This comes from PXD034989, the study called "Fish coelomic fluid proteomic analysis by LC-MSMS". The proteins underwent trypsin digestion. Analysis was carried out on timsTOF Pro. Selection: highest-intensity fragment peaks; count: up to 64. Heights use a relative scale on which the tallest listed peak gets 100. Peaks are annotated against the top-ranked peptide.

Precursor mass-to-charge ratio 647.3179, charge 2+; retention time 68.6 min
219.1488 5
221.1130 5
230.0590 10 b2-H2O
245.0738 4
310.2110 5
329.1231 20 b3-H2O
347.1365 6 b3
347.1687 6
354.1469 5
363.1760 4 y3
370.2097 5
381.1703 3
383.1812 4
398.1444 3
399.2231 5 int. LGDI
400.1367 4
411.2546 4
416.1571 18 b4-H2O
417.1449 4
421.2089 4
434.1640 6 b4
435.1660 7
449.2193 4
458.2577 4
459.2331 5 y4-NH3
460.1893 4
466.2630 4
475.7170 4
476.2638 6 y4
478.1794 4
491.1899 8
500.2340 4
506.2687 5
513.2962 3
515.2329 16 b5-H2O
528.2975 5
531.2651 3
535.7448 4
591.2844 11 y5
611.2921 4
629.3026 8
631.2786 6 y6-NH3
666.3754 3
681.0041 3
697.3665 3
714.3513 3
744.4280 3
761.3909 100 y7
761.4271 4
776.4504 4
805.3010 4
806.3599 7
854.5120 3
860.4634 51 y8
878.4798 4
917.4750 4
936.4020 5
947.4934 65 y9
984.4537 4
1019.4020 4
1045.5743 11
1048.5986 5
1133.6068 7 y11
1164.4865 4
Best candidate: C[Carbamidomethyl]SVSVLGDIMGR (tentative, 50%); alternatively C[Carbamidomethyl]SVSVLGDLMGR (tentative, 50%)
I/L variants: identical fragment masses.